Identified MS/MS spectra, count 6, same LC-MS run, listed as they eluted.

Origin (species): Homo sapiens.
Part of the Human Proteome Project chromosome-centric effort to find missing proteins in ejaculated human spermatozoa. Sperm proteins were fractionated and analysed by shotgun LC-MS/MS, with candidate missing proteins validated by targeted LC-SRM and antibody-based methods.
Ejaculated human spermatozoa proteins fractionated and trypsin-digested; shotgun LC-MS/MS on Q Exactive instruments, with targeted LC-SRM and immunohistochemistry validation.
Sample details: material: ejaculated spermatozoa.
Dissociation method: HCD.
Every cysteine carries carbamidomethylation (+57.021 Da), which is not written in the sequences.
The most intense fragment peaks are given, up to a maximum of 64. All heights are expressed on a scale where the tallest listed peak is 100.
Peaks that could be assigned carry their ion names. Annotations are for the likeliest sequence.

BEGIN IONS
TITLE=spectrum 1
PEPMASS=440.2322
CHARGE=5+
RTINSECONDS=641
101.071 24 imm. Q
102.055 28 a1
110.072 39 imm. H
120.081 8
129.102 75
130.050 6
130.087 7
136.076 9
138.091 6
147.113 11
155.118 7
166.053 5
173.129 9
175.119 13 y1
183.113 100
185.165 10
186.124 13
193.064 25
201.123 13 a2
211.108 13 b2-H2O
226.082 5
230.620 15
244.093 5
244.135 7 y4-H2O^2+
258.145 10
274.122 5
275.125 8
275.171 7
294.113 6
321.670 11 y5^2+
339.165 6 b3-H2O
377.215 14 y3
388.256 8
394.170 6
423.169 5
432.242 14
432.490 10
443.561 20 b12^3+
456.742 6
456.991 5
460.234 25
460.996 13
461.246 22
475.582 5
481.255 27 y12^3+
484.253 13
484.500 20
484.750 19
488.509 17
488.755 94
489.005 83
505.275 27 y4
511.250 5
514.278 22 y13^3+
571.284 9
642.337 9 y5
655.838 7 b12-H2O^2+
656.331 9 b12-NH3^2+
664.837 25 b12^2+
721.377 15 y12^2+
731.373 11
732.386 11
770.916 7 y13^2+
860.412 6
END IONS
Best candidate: EVQDGKVISSREQVHQTTR
Probability correct: 90%
Elemental formula: C90H153N31O33
Share of listed intensity explained: 31%
Organism: Homo sapiens

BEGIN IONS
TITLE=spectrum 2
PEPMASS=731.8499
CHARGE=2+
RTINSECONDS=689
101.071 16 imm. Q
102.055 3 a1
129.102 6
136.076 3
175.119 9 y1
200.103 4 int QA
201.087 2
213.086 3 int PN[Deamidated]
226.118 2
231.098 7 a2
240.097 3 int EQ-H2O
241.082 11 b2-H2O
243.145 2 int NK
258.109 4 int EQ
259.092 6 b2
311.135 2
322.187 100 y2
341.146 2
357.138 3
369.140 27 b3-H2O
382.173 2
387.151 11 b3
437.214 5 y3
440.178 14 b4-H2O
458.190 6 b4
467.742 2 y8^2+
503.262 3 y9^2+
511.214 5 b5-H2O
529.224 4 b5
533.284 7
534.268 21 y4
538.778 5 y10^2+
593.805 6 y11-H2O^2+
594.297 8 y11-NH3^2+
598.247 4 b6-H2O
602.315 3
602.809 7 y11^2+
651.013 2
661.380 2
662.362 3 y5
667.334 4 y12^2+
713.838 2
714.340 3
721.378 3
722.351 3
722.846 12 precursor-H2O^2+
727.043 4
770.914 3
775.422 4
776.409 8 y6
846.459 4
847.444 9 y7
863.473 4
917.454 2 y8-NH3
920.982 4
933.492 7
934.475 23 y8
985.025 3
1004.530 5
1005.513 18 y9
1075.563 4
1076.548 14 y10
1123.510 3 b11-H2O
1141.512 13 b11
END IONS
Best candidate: EEQAASANKPN[Deamidated]FR
Probability correct: 99%
Elemental formula: C61H95N19O23
Share of listed intensity explained: 82%
Organism: Homo sapiens

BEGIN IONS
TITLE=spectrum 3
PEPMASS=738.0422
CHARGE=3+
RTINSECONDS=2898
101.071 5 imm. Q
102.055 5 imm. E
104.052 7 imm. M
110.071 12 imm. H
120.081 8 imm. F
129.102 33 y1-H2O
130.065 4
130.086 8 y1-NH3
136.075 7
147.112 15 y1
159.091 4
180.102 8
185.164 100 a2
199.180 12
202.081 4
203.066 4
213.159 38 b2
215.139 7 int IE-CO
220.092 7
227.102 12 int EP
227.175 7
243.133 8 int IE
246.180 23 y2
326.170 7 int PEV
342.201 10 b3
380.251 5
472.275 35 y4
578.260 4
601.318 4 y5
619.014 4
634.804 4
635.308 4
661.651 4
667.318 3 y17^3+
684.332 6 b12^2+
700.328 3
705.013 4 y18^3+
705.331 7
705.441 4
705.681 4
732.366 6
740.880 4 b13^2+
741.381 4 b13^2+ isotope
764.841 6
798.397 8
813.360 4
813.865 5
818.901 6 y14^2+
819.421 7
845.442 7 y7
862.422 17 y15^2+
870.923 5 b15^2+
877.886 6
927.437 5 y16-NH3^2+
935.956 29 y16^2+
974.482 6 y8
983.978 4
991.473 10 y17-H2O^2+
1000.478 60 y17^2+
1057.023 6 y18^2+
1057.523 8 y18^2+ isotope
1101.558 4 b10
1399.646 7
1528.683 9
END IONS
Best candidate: VIEFSSRPGQHELMEPEVK
Probability correct: 99%
Elemental formula: C97H154N26O31S
Share of listed intensity explained: 76%
Organism: Homo sapiens

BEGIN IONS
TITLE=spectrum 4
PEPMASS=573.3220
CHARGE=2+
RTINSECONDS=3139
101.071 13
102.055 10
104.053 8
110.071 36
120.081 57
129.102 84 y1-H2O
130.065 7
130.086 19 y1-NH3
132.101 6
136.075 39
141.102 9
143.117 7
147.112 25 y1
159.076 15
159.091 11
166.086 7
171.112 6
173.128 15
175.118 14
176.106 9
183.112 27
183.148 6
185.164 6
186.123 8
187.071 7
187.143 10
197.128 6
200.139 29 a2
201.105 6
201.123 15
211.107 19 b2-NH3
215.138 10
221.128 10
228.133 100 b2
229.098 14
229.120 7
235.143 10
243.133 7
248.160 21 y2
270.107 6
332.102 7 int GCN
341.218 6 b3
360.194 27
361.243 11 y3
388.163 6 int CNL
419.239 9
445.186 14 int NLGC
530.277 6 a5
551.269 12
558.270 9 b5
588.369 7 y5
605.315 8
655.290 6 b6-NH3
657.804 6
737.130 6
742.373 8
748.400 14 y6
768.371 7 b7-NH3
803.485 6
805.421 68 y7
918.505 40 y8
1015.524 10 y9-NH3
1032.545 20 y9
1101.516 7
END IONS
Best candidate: INLGCNLITK
Probability correct: 99%
Elemental formula: C49H88N14O15S
Share of listed intensity explained: 51%
Organism: Homo sapiens

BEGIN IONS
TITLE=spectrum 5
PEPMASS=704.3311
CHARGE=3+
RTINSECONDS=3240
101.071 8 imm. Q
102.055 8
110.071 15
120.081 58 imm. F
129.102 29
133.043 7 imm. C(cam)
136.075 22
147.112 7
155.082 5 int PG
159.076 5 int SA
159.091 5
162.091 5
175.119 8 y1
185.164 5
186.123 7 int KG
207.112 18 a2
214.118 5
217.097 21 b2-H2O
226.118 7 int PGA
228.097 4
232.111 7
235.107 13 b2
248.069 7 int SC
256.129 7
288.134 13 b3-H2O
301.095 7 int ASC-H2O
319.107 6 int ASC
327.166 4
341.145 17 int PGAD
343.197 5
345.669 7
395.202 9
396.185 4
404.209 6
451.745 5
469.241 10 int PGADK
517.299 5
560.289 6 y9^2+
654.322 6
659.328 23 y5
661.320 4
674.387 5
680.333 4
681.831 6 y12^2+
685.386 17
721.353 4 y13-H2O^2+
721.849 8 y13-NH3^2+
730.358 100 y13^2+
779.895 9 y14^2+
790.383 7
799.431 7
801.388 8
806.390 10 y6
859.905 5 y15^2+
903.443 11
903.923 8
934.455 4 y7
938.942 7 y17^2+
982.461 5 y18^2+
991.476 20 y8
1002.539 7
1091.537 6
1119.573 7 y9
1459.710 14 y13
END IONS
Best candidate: FSASCVPGADKGQFPNLCR
Probability correct: 99%
Elemental formula: C90H139N27O28S2
Share of listed intensity explained: 64%
Organism: Homo sapiens
Likely interfering peptide: QSNIQHVLVYENPALQEK (3+, m/z 704.04): y1 147.112, y4 517.299, y6 685.386, y7 799.431, y9 1091.537

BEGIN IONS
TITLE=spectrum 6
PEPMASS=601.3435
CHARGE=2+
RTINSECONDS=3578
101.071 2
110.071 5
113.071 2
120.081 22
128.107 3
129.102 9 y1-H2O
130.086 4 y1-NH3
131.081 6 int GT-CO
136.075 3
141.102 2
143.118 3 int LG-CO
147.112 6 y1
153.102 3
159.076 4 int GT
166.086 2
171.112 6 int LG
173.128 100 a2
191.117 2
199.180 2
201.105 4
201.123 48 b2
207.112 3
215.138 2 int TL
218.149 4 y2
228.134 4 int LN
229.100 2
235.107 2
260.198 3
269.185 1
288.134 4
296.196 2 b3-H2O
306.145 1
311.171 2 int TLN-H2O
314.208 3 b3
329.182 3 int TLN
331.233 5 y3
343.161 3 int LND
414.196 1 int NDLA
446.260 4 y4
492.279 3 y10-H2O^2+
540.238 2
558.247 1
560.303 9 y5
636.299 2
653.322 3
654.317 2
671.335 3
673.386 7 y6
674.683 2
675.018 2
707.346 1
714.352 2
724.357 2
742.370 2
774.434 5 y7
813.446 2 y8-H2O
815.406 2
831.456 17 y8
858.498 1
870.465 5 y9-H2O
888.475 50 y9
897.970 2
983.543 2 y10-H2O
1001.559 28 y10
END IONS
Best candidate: SILGGTLNDLAK
Probability correct: 99%
Elemental formula: C52H92N14O18
Share of listed intensity explained: 78%
Organism: Homo sapiens